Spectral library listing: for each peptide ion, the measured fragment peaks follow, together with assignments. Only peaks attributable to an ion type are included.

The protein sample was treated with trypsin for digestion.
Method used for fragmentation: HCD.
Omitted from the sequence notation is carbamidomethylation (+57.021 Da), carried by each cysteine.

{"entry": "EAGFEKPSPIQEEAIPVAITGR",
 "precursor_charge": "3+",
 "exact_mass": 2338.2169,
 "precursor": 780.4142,
 "mz": [101.071,102.055,120.081,169.134,173.092,175.119,183.076,183.148,197.128,201.087,211.143,258.108,268.165,298.174,330.131,333.189,339.202,357.218,446.274,517.311,616.376,648.327,652.328,657.321,713.430,721.841,748.852,826.516,828.382,846.389,897.557,1026.585,1038.515,1056.526,1155.615,1166.567,1184.576,1313.637],
 "height": [48,34,89,76,42,44,53,24,36,42,25,62,46,26,29,39,26,117,40,131,46,24,23,53,999,42,38,91,74,41,96,67,91,77,62,39,39,22],
 "label": ["imm. Q","a1","imm. F","int(PV-CO)","a2","y1","b2-H2O","int(PI-CO)","int(PV)","b2","int(PI)","b3","int(PVA)","int(SPI)","int(EEA)","y3","int(PIQ)","y7^2","y4","y5","y6","b12-H2O^2","int(PSPIQE)","b12^2","y7","b13^2","b14-NH3^2","y8","b8-H2O","b8","y9","y10","b10-H2O","b10","y11","b11-H2O","b11","b12"]}
Confidence: secure

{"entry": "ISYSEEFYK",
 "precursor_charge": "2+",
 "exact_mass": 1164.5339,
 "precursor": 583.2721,
 "mz": [102.056,120.081,129.102,130.086,136.076,147.113,173.128,183.113,201.123,310.176,457.245,493.195,586.287,715.331,802.360,965.421,1052.455],
 "height": [91,259,359,223,748,419,392,102,999,204,196,72,134,97,384,486,608],
 "label": ["imm. E","imm. F","y1-H2O","y1-NH3","imm. Y","y1","a2","b2-H2O","b2","y2","y3","int(SEEF)","y4","y5","y6","y7","y8"]}
Confidence: secure

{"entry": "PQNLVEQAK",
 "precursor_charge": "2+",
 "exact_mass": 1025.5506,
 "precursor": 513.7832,
 "mz": [102.055,129.103,130.086,147.113,198.123,218.150,226.119,340.162,456.251,475.252,505.269,574.320,687.405,801.444,912.481],
 "height": [450,555,390,887,351,315,999,251,317,454,272,547,361,745,425],
 "label": ["imm. E","y1-H2O","y1-NH3","y1","a2","y2","b2","b3","y8-H2O^2","y4","precursor-NH3^2","y5","y6","y7","y8-NH3"]}
Confidence: secure